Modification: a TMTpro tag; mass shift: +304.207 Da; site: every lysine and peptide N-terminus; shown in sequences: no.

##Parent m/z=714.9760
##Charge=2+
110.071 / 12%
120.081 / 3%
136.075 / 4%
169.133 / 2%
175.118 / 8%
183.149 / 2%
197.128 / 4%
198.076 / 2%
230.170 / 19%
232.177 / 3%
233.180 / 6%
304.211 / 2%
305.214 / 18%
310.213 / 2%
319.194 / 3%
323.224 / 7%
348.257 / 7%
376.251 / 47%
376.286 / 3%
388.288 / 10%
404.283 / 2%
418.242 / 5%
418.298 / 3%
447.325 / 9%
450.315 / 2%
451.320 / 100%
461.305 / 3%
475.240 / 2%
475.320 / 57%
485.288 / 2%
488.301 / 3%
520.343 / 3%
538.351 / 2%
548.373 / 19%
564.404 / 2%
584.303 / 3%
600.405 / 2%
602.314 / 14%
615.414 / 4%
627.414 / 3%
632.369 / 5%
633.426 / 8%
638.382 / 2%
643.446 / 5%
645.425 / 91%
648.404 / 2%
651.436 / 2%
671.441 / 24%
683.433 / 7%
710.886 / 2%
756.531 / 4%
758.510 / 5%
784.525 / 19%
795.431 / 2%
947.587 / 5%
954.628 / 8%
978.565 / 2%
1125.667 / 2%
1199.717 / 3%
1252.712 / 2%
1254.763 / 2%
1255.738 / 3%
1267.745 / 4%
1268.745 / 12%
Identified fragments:
- y1, 451.32
- y2, 548.37
- y3, 645.43
- y4, 758.51
- y6, 954.63
- b1, 376.25
- b2, 475.32
- b4, 671.44
- b5, 784.53
- y3-H2O, 627.41
- a1, 348.26
- a2, 447.33
- a4, 643.45
- a5, 756.53
- VP-CO internal, 169.13
- VP internal, 197.13
- PVI internal, 310.21
- intact tag, 305.21
Hits:
1. AVPVIPPK: confident
PTMs: only the fixed ones; Molecular formula: C56[13C]14H119N11[15N]4O15; Precursor error: +0.9 ppm; Bond coverage: 6 of 7; Species: Mus musculus; Measured neutral mass: 1427.937 Da; Residues the ladder does not order: P3-V4

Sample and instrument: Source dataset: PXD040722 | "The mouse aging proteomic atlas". Organism: Mus musculus. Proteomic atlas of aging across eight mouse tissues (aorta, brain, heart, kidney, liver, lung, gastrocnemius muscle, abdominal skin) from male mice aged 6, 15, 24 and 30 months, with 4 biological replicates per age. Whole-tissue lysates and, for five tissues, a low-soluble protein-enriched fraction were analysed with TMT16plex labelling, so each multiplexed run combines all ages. Conditions of this sample: strain: C57BL/6J; genotype: wild type; mixed in run: ages 6, 15, 24 and 30 months. The protease used was trypsin. Source instrument: Orbitrap Fusion Lumos.